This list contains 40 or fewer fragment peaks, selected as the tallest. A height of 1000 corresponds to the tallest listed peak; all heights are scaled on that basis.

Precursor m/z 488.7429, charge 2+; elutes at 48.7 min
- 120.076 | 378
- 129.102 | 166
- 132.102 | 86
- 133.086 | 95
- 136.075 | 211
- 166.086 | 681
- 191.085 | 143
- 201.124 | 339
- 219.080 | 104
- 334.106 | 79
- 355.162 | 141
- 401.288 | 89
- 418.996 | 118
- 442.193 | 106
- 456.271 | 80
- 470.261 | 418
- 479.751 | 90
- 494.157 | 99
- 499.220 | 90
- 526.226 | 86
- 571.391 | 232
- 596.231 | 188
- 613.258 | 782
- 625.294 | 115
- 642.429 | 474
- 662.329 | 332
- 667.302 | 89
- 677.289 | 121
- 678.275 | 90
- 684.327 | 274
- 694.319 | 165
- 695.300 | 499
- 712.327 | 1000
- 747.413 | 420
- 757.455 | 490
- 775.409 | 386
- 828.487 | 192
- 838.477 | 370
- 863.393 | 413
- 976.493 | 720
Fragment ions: 166.086 [y1 +F], 442.193 [b4], 499.220 [b5 +G], 613.258 [b6 +N], 712.327 [b7 +V], 596.231 [b6-NH3], 694.319 [b7-H2O], 695.300 [b7-NH3], 684.327 [a7], 355.162 [internal PEQ], 526.226 [internal PEQGN], 625.294 [internal PEQGNV]
Sequence: SPEQGNVVF - firm, 99%
Share of listed intensity explained: 38%
Backbone bonds with an ion: 5 of 8
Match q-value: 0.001
From protein: Elongation factor-like GTPase 1 (EFL1, Q7Z2Z2)
Residues: 226-234
Observed mass: 975.471 Da
Another precursor seems to contribute: M[+15.9949]ADAGILRL/2 at m/z 488.27, with 132.102 [y1], 219.080 [b2], 334.106 [b3], 401.288 [y3], 571.391 [y5], 642.429 [y6], 757.455 [y7]

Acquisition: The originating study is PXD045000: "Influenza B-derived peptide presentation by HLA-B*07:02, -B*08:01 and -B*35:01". The origin of the sample is Homo sapiens. The sample: strain: C1R.B*35:01; material: B-lymphoblastoid cells; genotype: transfected with HLA-B*35:01; treatment: uninfected; extract: HLA class I peptides immunopurified with W6/32 antibody; fraction: pool 6. These peptides were analyzed without prior protease digestion. MS used: Q Exactive.